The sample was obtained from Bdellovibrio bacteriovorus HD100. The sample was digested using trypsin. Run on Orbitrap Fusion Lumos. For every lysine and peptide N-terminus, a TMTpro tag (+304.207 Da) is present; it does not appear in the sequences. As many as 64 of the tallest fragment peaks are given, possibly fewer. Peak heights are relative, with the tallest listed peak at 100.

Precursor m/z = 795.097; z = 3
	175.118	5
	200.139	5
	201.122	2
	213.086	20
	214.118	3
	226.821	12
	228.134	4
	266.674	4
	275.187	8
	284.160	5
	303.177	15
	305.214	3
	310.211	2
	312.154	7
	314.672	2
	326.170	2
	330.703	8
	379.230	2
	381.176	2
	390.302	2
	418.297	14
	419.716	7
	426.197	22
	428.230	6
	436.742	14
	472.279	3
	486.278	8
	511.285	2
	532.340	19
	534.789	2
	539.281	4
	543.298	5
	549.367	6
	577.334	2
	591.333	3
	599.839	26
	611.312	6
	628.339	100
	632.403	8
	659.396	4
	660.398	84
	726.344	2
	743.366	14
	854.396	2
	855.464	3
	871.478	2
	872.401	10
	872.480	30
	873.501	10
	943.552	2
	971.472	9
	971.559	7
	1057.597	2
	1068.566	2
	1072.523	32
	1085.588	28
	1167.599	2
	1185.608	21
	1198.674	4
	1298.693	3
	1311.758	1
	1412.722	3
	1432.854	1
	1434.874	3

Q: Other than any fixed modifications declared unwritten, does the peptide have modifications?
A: None.

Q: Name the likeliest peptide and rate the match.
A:
1. LNQPDVNILTVEDPVEQR [firm, 99%]

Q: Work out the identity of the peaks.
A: 175.12 is y1, 200.14 is internal NI-CO, 201.12 is internal TV, 213.09 is internal PD, 214.12 is internal VN, 228.13 is internal NI, 303.18 is y2, 305.21 is whole tag, 312.15 is internal PDV, 314.67 is y5++, 326.17 is internal PVE, 390.30 is a1, 418.30 is b1, 426.20 is internal PDVN, 532.34 is b2, 539.28 is internal PDVNI, 611.31 is y5-NH3, 628.34 is y5, 632.40 is a3, 660.40 is b3, 726.34 is y6-NH3, 743.37 is y6, 854.40 is y7-H2O, 872.40 is y7, 872.48 is b5, 971.47 is y8, 1057.60 is a7, 1068.57 is b7-NH3, 1072.52 is y9, 1085.59 is b7, 1167.60 is y10-H2O, 1185.61 is y10, 1198.67 is b8, 1298.69 is y11, 1311.76 is b9, 1412.72 is y12

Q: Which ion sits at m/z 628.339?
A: That's y5 at m/z 628.339, in other words the last 5 residues (PVEQR), charge 1+.

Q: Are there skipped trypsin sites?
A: None were missed.

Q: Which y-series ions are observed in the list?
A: y1, y2, y5, y6, y7, y8, y9, y10, y11 and y12.

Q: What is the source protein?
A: protein-secreting ATPase (Bd1596, Q6MMN0), residues 338 to 355.